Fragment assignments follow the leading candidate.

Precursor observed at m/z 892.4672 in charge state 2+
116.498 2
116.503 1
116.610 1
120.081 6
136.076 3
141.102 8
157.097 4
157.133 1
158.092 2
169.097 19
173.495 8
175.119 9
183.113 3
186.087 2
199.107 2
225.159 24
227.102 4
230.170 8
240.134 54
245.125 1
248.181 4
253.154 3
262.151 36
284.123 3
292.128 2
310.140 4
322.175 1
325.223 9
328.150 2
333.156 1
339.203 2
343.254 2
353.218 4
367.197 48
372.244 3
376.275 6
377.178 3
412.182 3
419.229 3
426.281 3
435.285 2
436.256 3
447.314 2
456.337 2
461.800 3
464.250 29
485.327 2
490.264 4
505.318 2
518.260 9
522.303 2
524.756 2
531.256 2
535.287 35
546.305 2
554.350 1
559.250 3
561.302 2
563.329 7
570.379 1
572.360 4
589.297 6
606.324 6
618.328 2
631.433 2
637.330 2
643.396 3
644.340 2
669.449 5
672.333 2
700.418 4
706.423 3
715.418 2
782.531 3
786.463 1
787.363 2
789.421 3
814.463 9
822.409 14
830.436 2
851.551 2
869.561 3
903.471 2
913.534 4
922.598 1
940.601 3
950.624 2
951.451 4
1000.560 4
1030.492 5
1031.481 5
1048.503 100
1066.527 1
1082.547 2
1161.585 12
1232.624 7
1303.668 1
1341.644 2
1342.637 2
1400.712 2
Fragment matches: 175.12 y1 | 522.30 y4 | 706.42 y6 | 1082.55 y10 | 1341.64 y12 | 158.09 y1-NH3 | 136.08 imm. Y | 230.17 tag ion | 1342.64 y12 M+1
Peptide matches:
1) (+229.16)-NVMQSSSDAIYLAR (low)

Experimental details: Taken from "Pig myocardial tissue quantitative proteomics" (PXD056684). The sample is from Sus scrofa domesticus. Sample details: strain: Large White; material: myocardial tissue. The protease used was trypsin. Instrument: Orbitrap Fusion (fragmentation by HCD).